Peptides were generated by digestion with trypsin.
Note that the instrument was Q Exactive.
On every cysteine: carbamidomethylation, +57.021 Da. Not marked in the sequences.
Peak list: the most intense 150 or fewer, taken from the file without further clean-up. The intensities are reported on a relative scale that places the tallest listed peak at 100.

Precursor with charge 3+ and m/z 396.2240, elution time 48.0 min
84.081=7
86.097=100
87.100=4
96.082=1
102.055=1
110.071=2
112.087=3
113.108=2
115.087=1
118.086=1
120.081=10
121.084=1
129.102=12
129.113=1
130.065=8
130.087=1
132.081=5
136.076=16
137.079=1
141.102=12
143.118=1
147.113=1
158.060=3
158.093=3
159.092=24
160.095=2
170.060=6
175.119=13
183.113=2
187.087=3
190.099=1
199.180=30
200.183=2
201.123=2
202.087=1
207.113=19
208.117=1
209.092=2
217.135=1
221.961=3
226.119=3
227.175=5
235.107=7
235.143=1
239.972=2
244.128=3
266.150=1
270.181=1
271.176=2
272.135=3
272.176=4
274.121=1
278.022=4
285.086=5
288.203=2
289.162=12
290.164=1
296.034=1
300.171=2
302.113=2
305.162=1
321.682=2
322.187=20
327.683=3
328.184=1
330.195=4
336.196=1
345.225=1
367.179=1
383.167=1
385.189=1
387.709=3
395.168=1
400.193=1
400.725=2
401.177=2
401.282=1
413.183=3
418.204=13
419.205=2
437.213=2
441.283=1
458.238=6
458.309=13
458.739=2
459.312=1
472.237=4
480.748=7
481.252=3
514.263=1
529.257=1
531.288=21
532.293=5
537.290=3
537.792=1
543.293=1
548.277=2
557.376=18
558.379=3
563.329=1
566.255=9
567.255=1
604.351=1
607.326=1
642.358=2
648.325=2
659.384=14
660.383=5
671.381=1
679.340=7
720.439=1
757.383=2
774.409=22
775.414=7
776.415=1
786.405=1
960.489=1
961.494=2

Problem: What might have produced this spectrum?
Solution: ILWDKIENR
How sure: 99%

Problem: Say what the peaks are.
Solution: imm(K-NH3) = 84.081, imm(L/I) = 86.097, imm(L/I) iso1 = 87.100, imm(E) = 102.055, imm(R-NH3) = 112.087, imm(R) = 129.113, y1-NH3 = 158.093, imm(W) = 159.092, imm(W) iso1 = 160.095, y1 = 175.119, a2 = 199.180, a2 iso1 = 200.183, b2 = 227.175, internal DK = 244.128, y4^2 = 266.150, y2-NH3 = 272.135, internal LW-CO = 272.176, internal WD-CO = 274.121, y2 = 289.162, y2 iso1 = 290.164, internal LW = 300.171, internal WD = 302.113, y5-NH3^2 = 321.682, y5^2 = 330.195, y6^2 = 387.709, y3-H2O = 400.193, y3-NH3 = 401.177, y3 = 418.204, y3 iso1 = 419.205, y7-NH3^2 = 472.237, y7^2 = 480.748, y7^2 iso1 = 481.252, y4-NH3 = 514.263, y4 = 531.288, y4 iso1 = 532.293, y8^2 = 537.290, y8^2 iso1 = 537.792, internal LWDK = 543.293, y5-NH3 = 642.358, y5 = 659.384, y5 iso1 = 660.383, y6-NH3 = 757.383, y6 = 774.409, y6 iso1 = 775.414, y6 iso2 = 776.415, y7 = 960.489

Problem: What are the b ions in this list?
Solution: b2.